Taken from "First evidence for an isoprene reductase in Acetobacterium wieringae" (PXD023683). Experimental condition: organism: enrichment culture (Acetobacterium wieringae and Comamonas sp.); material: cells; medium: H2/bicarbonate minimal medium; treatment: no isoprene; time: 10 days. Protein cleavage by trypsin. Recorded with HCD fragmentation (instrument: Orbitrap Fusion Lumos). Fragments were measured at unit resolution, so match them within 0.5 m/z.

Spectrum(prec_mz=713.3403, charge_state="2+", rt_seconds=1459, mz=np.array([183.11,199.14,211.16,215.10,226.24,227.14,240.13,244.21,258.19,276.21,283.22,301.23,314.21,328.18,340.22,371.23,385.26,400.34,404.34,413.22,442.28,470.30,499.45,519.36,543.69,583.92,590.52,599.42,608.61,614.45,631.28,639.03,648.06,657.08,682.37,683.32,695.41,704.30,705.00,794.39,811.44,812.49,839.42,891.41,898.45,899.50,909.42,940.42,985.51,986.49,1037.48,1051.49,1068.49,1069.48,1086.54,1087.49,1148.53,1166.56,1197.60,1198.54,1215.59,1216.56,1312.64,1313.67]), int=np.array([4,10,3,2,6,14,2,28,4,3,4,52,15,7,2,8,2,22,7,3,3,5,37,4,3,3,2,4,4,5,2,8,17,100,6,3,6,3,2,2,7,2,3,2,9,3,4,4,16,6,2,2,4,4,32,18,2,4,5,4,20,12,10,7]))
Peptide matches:
#1 IPETSSEYDKEK | 0.99
PTMs: none
Precursor mass error: -0.7 ppm
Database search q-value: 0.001
Measured neutral mass: 1424.666 Da
Termini: one end was not made by the enzyme
Ions assigned: {"a2": 183.11, "b2": 211.16, "y2-H2O": 258.19, "y2": 276.21, "b3": 340.22, "y3": 404.34, "a4": 413.22, "y4": 519.36, "y11-H2O²⁺": 648.06, "y11²⁺": 657.08, "y5": 682.37, "y5 isotope": 683.32, "y6-NH3": 794.39, "y6": 811.44, "y6 isotope": 812.49, "y7": 898.45, "y7 isotope": 899.50, "y8": 985.51, "y8 isotope": 986.49, "y9-H2O": 1068.49, "y9-NH3": 1069.48, "y9": 1086.54, "y9 isotope": 1087.49, "y10-H2O": 1197.60, "y10": 1215.59, "y10 isotope": 1216.56, "y11": 1312.64, "y11 isotope": 1313.67}